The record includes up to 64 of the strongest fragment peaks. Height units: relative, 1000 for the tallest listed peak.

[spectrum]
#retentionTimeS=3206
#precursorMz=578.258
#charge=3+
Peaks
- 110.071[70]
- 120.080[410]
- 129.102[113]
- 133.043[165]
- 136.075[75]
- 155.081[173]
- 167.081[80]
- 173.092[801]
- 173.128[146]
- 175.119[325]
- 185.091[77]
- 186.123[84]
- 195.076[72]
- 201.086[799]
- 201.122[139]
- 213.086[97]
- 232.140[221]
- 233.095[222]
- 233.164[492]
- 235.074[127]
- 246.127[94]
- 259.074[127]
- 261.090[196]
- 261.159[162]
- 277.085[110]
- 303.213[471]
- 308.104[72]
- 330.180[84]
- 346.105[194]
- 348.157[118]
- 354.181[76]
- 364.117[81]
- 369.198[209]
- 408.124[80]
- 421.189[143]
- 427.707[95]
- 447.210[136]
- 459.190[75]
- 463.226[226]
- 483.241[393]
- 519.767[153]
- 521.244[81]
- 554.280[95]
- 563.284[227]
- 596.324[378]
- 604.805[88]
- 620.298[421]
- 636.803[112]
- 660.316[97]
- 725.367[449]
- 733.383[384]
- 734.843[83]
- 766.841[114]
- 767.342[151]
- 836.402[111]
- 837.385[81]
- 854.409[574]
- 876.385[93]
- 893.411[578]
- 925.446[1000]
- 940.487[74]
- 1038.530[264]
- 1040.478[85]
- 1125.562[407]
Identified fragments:
  175.119 y1 +R
  232.140 y2 +G
  369.198 y3 +H
  483.241 y4 +N
  596.324 y5 +L
  725.367 y6 +E
  854.409 y7 +E
  427.707 y7 2+
  925.446 y8 +A
  463.226 y8 2+
  1038.530 y9 +L
  519.767 y9 2+
  1125.562 y10 +S
  563.284 y10 2+
  636.803 y11 2+ +M[Oxidation]
  766.841 y13 2+ +ME
  201.086 b2 +AE
  354.181 y6-H2O 2+
  836.402 y7-H2O
  837.385 y7-NH3
  554.280 y10-H2O 2+
  604.805 y11-CH4SO 2+
  734.843 y13-CH4SO 2+
  173.092 a2
  173.128 internal SL-CO
  201.122 internal SL
  233.095 internal EM-CO
  235.074 internal M[Oxidation]S
  259.074 internal EM[Oxidation]-H2O
  261.090 internal EM
  277.085 internal EM[Oxidation]
  346.105 internal EM[Oxidation]S-H2O
  348.157 internal M[Oxidation]SL
  364.117 internal EM[Oxidation]S
  408.124 internal MEM[Oxidation]
  110.071 imm. H
  767.342 y13 2+ isotope
Candidates, best first:
  AEMEM[Oxidation]SLAEELNHGR - 0.85
  AEM[Oxidation]EMSLAEELNHGR - 0.15
Localization is not certain.
PTMs: oxidation on M5
Theoretical neutral mass: 1731.7556 Da
Share of listed intensity explained: 65%
Backbone bonds with an ion: 12 of 14
From protein: Fetal and adult testis-expressed transcript protein (FATE1, Q969F0)
Protein positions: 10-24
Species: Homo sapiens

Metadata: The sample under study is from Homo sapiens. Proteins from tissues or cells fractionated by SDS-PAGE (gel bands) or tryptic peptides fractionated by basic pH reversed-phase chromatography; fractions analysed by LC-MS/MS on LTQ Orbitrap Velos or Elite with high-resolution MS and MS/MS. Conditions of this sample: clinical group: histologically normal; time: adult; material: ovary; extract: SDS-PAGE gel protein fractionation; method: gel fractionation, LTQ Orbitrap Elite; fraction: 22. Digestion protease: trypsin. Tandem mass spectra were obtained by HCD.